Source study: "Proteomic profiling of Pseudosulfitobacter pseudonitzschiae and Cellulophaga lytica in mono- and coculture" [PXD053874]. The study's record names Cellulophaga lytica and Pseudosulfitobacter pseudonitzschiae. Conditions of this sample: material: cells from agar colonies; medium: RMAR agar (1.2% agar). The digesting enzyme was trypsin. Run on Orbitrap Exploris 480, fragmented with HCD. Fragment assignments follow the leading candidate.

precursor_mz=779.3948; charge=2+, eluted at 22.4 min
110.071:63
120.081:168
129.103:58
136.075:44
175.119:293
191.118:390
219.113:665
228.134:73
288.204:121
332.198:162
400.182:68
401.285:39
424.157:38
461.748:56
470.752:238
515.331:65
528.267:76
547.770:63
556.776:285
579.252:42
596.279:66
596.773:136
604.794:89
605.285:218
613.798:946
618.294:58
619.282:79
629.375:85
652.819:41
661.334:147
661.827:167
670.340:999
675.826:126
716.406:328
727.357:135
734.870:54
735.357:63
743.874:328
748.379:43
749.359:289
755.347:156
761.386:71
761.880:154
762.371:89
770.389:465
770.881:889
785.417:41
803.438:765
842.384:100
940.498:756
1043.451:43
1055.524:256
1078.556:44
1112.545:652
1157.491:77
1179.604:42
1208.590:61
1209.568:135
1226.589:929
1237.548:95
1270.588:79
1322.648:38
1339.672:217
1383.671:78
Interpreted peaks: 175.119 (y1 +R), 288.204 (y2 +L), 401.285 (y3 +I), 515.331 (y4 +N), 629.375 (y5 +N), 716.406 (y6 +S), 803.438 (y7 +S), 940.498 (y8 +H), 470.752 (y8++), 1055.524 (y9 +D), 528.267 (y9++), 1112.545 (y10 +G), 556.776 (y10++), 1226.589 (y11 +N), 613.798 (y11++), 1339.672 (y12 +I), 670.340 (y12++), 743.874 (y13++ +F), 219.113 (b2 +AF), 332.198 (b3 +I), 618.294 (b6 +NGD), 755.347 (b7 +H), 842.384 (b8 +S), 1043.451 (b10 +SN), 1157.491 (b11 +N), 579.252 (b11++), 1270.588 (b12 +I), 1383.671 (b13 +L), 461.748 (y8-H2O++), 547.770 (y10-H2O++), 1209.568 (y11-NH3), 604.794 (y11-H2O++), 605.285 (y11-NH3++), 1322.648 (y12-NH3), 661.334 (y12-H2O++), 661.827 (y12-NH3++), 734.870 (y13-H2O++), 735.357 (y13-NH3++), 191.118 (a2), 727.357 (a7), 770.389 (precursor-H2O++), 770.881 (precursor-NH3++), 228.134 (internal-IN), 400.182 (internal-INGD), 424.157 (internal-NGDH), 110.071 (immonium H), 120.081 (immonium F)
Peptide: AFINGDHSSNNILR
Match confidence: 99%
PTMs: none
Bonds covered: 13 of 13
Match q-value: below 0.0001
Organism: Cellulophaga lytica
Residues whose order the peaks leave open: none